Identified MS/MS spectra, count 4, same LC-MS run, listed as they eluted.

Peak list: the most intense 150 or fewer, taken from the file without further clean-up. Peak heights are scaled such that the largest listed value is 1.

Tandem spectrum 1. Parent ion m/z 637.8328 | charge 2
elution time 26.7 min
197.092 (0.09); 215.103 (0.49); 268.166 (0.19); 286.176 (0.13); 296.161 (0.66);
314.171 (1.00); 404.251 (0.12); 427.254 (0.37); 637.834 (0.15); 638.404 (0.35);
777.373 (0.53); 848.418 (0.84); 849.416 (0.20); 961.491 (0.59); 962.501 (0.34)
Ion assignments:
| m/z | ion |
|---|---|
| 404.25 | y3 +KEK |
| 777.37 | y7 |
| 848.42 | y8 +A |
| 961.49 | y9 +L |
| 215.10 | b2 +(ac)-AT |
| 314.17 | b3 +V |
| 427.25 | b4 +L |
| 197.09 | b2-H2O |
| 296.16 | b3-H2O |
| 286.18 | a3 |
| 637.83 | p++ |
| 849.42 | y8 13C |
| 962.50 | y9 13C |
Hits:
- (ac)-ATVLAGSNDKEK | fairly confident, 90%
Modified residues: acetylation on the N-terminus; Intensity explained: 91%; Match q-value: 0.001; Residues whose order the peaks leave open: A1-T2, G6-D9, K10-K12

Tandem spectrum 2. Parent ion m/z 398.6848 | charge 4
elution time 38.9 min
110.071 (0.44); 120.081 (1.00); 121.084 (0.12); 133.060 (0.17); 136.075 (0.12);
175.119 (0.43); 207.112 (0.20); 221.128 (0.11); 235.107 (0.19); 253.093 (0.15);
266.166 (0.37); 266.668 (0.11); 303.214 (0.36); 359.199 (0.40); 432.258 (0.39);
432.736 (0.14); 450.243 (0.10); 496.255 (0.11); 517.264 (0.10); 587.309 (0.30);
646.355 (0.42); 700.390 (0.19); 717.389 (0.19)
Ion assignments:
| m/z | ion |
|---|---|
| 175.12 | y1 +R |
| 303.21 | y2 +K |
| 432.26 | y3 +E |
| 266.17 | y4++ +V |
| 646.36 | y5 +D |
| 717.39 | y6 +A |
| 359.20 | y6++ |
| 432.74 | y7++ +F |
| 207.11 | int. SF-CO |
| 235.11 | int. SF |
| 253.09 | int. DH |
| 110.07 | Imm-H |
| 120.08 | Imm-F |
| 121.08 | Imm-F 13C |
| 266.67 | y4++ 13C |
Hits:
- DC(cam)DHLSFADVEKR | confident, 99%
Modified residues: carbamidomethylation on C2; Intensity explained: 80%; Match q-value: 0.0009; Residues whose order the peaks leave open: D1-S6

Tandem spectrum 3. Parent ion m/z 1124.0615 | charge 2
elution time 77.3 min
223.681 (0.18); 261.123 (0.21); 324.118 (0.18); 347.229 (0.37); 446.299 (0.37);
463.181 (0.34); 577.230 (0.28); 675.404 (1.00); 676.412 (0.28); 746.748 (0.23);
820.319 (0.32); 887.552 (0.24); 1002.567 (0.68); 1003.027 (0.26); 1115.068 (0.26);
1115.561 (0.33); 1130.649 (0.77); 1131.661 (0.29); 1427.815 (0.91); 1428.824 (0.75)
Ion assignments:
| m/z | ion |
|---|---|
| 347.23 | y3 +SLK |
| 446.30 | y4 +V |
| 675.40 | y6 +TQ |
| 887.55 | y8 +LV |
| 1002.57 | y9 +D |
| 1130.65 | y10 +Q |
| 1427.82 | y13 +PTV |
| 820.32 | b7 |
| 324.12 | b3-NH3 |
| 1115.07 | p-H2O++ |
| 261.12 | int. PY |
| 463.18 | int. DPYS |
| 577.23 | int. PYSDN |
| 676.41 | y6 13C |
| 1115.56 | p-H2O++ 13C |
| 1131.66 | y10 13C |
| 1428.82 | y13 13C |
Hits:
- QDPYSDNPTVQDLVTQVSLK | fairly confident, 90%
Modified residues: none; Intensity explained: 92%; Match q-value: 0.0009; Residues whose order the peaks leave open: Q1-N7, P8-V10, L13-V14, T15-Q16, S18-K20

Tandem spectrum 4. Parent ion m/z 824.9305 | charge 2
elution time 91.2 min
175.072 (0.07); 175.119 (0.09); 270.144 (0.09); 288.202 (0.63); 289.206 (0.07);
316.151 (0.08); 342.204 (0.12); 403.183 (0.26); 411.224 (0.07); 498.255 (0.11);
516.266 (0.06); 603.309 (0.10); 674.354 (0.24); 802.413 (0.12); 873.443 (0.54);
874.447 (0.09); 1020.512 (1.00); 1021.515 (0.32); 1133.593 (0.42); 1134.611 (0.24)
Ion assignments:
| m/z | ion |
|---|---|
| 175.12 | y1 +R |
| 288.20 | y2 +I |
| 603.31 | y5 +AED |
| 674.35 | y6 +A |
| 802.41 | y7 +Q |
| 873.44 | y8 +A |
| 1020.51 | y9 +F |
| 1133.59 | y10 +L |
| 175.07 | b2 +SS |
| 403.18 | b4 +LD |
| 516.27 | b5 +L |
| 270.14 | b3-H2O |
| 498.26 | b5-H2O |
| 316.15 | int. SLD |
| 342.20 | int. LDL |
| 289.21 | y2 13C |
| 874.45 | y8 13C |
| 1021.52 | y9 13C |
Hits:
- SSLDLLFAQAAEDIR | confident, 99%
Modified residues: none; Intensity explained: 94%; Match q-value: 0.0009; Residues whose order the peaks leave open: L3-D4, A11-D13

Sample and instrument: Sample details: organism: Medusavirus; material: purified virus particles; extract: whole virion proteins, tryptic digest; genome: AP018495. Digest: trypsin. Spectra from Q Exactive Plus.